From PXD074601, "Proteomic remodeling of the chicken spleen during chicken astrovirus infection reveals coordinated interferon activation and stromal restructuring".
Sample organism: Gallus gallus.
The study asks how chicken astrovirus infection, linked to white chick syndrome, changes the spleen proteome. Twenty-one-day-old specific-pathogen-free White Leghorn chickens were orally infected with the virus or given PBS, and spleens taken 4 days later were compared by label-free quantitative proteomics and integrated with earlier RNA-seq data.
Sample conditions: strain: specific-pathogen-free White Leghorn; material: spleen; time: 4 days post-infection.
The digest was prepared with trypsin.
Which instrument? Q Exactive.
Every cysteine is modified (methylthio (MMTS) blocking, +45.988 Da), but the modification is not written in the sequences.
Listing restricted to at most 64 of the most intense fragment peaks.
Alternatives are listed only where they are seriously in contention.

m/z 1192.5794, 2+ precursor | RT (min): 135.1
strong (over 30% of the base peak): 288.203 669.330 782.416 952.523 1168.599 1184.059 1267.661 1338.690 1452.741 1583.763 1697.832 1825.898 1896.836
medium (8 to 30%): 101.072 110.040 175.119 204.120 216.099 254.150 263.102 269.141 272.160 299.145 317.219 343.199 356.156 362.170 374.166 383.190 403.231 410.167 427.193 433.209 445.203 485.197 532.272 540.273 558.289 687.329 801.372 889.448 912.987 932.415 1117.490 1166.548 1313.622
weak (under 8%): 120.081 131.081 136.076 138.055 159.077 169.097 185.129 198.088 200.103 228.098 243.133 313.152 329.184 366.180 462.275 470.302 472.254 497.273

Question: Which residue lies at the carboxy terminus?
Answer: R (arginine).

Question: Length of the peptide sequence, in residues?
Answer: Number of residues: 22.

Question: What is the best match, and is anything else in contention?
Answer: SAQSALENMNAVSEGILHEDLR - firm, 99%

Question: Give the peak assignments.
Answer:
* 175.12 = y1
* 288.20 = y2
* 403.23 = y3
* 532.27 = y4
* 669.33 = y5
* 782.42 = y6
* 952.52 = y8
* 1168.60 = y10
* 1267.66 = y11
* 1338.69 = y12
* 1452.74 = y13
* 1697.83 = y15
* 159.08 = b2
* 374.17 = b4
* 445.20 = b5
* 558.29 = b6
* 687.33 = b7
* 801.37 = b8
* 932.42 = b9
* 1117.49 = b11
* 356.16 = b4-H2O
* 427.19 = b5-H2O
* 540.27 = b6-H2O
* 131.08 = a2
* 1184.06 = precursor-NH3++
* 185.13 = AL internal
* 198.09 = QS-H2O internal
* 200.10 = AQ internal
* 216.10 = QS internal
* 243.13 = LE internal
* 254.15 = SAL-H2O internal
* 272.16 = SAL internal
* 101.07 = Q immonium

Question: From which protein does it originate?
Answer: Nucleolar protein 56 (RCJMB04_2i9, Q5ZMD0), residues 56 to 77 (shared; other genes: 1).

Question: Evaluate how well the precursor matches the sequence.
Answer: Theoretical m/z 1192.5792; mass error +0.2 ppm.

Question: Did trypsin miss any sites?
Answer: No missed cleavages.

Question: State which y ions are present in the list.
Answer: y1, y2, y3, y4, y5, y6, y8, y10, y11, y12, y13 and y15.